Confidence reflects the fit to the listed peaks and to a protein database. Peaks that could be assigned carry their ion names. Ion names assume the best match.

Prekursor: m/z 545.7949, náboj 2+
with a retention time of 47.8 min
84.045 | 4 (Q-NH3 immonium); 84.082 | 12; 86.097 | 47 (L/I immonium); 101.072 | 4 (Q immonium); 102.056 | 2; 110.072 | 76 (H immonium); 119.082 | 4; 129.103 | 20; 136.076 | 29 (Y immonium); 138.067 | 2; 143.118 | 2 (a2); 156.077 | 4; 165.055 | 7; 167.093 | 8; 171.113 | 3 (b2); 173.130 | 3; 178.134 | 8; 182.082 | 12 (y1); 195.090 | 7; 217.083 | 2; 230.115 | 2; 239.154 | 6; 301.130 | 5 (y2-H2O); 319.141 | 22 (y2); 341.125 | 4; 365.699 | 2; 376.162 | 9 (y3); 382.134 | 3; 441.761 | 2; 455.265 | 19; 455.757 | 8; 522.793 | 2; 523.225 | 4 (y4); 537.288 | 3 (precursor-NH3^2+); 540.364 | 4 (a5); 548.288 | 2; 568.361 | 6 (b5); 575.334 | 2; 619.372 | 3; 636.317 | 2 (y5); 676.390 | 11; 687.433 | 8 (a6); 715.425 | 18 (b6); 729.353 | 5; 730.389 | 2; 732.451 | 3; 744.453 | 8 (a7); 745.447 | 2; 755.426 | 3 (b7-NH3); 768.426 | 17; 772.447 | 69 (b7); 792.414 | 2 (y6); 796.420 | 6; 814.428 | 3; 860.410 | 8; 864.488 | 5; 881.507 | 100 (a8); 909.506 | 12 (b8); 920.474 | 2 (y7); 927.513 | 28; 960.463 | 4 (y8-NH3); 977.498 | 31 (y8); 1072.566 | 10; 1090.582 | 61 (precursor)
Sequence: IGQRIFGHY
ID confidence: near certain
Not ruled out: nothing close
Elemental formula: C51H75N15O12; Precursor mass error: +3.0 ppm; Matched intensity: 70%; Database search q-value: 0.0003; From protein: Homeobox protein cut-like 1 (CUX1, P39880); Residues: 569-577; Observed mass: 1089.575 Da; Residues the ladder does not order: none

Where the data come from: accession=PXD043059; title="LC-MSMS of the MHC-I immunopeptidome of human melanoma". The origin of the sample is Homo sapiens. Sample conditions: extract: MHC class I immunoprecipitated peptides. Was there a digestion step? No, the peptides were measured without protease treatment. Instrument for these spectra: orbitrap.